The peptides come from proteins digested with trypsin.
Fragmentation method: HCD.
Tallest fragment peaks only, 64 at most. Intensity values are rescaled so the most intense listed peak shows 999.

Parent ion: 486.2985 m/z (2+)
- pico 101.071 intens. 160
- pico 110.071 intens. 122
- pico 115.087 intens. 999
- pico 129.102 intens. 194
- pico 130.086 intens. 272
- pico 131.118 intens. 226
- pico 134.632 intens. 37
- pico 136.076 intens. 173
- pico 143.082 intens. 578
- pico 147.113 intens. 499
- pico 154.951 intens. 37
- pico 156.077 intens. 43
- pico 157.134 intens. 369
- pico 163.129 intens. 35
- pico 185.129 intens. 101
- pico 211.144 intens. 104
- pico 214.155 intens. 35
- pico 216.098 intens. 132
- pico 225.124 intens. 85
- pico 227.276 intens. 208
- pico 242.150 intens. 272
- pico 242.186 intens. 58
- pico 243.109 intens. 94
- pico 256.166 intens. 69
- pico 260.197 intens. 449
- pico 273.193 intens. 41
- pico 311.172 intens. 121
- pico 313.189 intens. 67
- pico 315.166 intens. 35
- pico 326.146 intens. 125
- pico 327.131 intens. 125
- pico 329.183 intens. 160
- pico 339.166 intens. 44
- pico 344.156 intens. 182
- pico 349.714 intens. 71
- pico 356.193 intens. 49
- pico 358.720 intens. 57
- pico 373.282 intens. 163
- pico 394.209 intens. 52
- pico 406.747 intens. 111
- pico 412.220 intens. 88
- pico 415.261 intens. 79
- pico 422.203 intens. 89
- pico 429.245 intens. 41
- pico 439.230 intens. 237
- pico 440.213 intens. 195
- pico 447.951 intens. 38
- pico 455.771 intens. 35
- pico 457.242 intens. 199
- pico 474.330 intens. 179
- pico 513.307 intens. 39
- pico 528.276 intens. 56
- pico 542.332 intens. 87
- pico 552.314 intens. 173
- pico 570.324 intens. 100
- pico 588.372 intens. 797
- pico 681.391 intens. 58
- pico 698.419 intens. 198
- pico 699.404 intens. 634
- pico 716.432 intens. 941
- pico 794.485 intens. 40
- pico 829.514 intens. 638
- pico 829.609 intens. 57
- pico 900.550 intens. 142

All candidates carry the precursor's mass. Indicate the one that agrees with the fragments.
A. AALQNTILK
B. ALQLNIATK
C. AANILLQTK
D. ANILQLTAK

Answer: A

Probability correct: 99%
Marked peaks: 101.07 imm(Q), 115.09 a2, 129.10 y1-H2O, 130.09 y1-NH3, 143.08 b2, 147.11 y1, 157.13 int. AL-CO, 185.13 int. AL, 214.16 int. LQ-CO, 216.10 int. NT, 242.15 int. LQ, 242.19 y2-H2O, 243.11 int. QN, 256.17 b3, 260.20 y2, 311.17 int. NTI-H2O, 313.19 int. ALQ, 326.15 int. QNT-H2O, 329.18 int. NTI, 344.16 int. QNT, 349.71 y6-H2O 2+, 356.19 int. LQN, 358.72 y6 2+, 373.28 y3, 406.75 y7-NH3 2+, 415.26 y7 2+, 457.24 int. LQNT, 474.33 y4, 588.37 y5, 698.42 y6-H2O, 699.40 y6-NH3, 716.43 y6, 829.51 y7, 900.55 y8